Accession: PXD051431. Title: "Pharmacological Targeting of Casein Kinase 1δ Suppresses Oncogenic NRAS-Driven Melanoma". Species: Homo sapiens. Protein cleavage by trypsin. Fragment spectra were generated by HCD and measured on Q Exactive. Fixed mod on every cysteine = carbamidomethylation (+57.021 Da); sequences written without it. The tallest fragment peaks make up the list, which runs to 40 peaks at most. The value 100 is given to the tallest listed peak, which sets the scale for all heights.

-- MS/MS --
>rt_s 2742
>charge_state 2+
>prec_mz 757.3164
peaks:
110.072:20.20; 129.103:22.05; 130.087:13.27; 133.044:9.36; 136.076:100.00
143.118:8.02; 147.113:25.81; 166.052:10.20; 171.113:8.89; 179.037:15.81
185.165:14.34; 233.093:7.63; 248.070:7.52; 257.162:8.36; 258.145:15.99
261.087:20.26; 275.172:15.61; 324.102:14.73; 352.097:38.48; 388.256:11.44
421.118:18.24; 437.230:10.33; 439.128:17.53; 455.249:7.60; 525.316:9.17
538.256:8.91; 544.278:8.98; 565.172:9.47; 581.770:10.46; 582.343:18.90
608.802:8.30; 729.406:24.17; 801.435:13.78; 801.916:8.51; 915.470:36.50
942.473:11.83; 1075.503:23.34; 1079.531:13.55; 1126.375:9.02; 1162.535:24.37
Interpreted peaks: 147.11 = y1, 275.17 = y2, 388.26 = y3, 525.32 = y4, 582.34 = y5, 729.41 = y6, 915.47 = y8, 1075.50 = y9, 538.26 = y9 2+, 1162.54 = y10, 581.77 = y10 2+, 352.10 = b2, 439.13 = b3, 1126.38 = b9, 129.10 = y1-H2O, 130.09 = y1-NH3, 257.16 = y2-H2O, 258.15 = y2-NH3, 421.12 = b3-H2O, 324.10 = a2, 248.07 = SC internal, 110.07 = Imm-H, 133.04 = Imm-C(cam), 136.08 = Imm-Y
Best match: [Formyl]-CYSCGEFGHIQK, probability 90%
Calculated mass: 1512.6126 Da; Precursor error: +3.7 ppm; Bonds covered: 9 of 11; Source protein: CCHC-type zinc finger nucleic acid binding protein (CNBP, P62633); Position in protein: 119-130; Species: Homo sapiens; Measured neutral mass: 1512.618 Da; Stretches of unproven order: C1-Y2, G5-E6